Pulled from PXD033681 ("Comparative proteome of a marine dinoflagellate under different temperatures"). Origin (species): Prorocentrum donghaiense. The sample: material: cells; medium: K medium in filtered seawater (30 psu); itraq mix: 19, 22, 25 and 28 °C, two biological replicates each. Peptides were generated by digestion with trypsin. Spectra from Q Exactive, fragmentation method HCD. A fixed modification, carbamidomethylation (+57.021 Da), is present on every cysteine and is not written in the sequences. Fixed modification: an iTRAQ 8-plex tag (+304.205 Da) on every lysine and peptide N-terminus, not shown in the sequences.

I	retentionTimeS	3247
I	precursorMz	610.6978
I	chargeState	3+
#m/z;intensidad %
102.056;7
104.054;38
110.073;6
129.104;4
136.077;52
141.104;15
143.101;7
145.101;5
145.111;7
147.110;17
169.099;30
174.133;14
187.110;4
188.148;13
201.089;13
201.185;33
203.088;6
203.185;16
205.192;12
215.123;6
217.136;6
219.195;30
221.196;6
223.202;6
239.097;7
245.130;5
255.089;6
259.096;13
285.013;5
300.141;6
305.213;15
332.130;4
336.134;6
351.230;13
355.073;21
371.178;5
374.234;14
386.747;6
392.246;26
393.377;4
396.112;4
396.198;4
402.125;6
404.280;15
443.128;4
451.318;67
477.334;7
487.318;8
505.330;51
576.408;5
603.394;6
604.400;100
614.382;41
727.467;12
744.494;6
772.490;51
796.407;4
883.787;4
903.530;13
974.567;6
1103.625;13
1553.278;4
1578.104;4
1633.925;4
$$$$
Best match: SIVPAMAELYK 90%
Modifications: only the fixed ones | Elemental formula: C70[13C]14H140N18[15N]2O22S | Theoretical neutral mass: 1829.0582 Da | Intensity explained: 61% | Backbone bonds with an ion: 9 of 10 | Precursor neutral mass: 1829.072 Da | Cleavage: one end was not made by the enzyme | Order taken from the database: P4-A5
Labelled peaks: 451.318 = y1+; 614.382 = y2+; 727.467 = y3+; 392.246 = b1+; 505.330 = b2+; 604.400 = b3+; 772.490 = b5+; 903.530 = b6+; 974.567 = b7+; 487.318 = b2-H2O+; 477.334 = a2+; 576.408 = a3+; 744.494 = a5+; 141.104 = int. PA-CO; 169.099 = int. PA; 201.089 = int. AE; 300.141 = int. PAM; 332.130 = int. MAE; 371.178 = int. PAMA; 102.056 = imm(E); 104.054 = imm(M); 136.077 = imm(Y); 305.213 = whole tag